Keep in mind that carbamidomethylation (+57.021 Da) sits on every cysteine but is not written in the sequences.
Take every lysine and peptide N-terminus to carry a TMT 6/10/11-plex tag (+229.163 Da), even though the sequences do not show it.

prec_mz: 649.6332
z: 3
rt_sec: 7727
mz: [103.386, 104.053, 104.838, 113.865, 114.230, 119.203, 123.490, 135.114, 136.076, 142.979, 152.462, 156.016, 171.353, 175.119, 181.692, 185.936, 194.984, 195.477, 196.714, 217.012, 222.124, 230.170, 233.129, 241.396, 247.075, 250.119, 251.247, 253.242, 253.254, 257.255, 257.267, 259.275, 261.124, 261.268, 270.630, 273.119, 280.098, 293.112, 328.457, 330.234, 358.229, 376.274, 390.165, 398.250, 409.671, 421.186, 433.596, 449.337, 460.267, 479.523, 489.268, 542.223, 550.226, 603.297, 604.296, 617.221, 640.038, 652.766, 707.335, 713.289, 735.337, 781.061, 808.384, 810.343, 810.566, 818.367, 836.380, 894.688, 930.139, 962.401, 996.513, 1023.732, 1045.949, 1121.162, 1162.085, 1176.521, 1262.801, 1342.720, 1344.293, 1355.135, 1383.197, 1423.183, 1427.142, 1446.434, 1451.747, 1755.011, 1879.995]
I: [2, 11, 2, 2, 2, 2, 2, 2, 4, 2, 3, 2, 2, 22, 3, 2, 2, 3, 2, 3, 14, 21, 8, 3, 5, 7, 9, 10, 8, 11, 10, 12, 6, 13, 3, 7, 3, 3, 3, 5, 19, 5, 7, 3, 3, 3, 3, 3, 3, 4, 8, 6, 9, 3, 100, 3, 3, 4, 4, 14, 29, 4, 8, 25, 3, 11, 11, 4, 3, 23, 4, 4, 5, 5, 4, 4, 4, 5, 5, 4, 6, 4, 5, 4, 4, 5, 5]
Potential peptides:
1) QMDMTLSTPYEMDR (0.99)
Share of listed intensity explained: 52%
Protein's organism: Mytilus galloprovincialis
Precursor neutral mass: 1945.878 Da
Peak assignments: 604.296: b3 | 735.337: b4 | 810.343: y6 | 175.119: y1 | 230.170: whole tag | 358.229: b1 | 713.289: y5 | 104.053: immonium M | 818.367: b5-H2O | 836.380: b5 | 550.226: y4 | 233.129: int(PY-CO) | 808.384: a5 | 489.268: b2 | 273.119: y2-NH3 | 390.165: int(PYE) | 261.124: int(PY) | 330.234: a1 | 247.075: int(MD) | 136.076: immonium Y | 293.112: int(YE) | 421.186: y3

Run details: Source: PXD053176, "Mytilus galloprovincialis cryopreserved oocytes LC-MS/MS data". This sample is of Mytilus galloprovincialis origin. Sample details: material: oocytes; multiplexed conditions: seawater control, DMSO 1.5 M, ethylene glycol 1.5 M, each cryoprotectant with flash freezing or monitored slow freezing; fraction: 3. Digestion protease: trypsin. The instrument was LTQ Orbitrap Elite.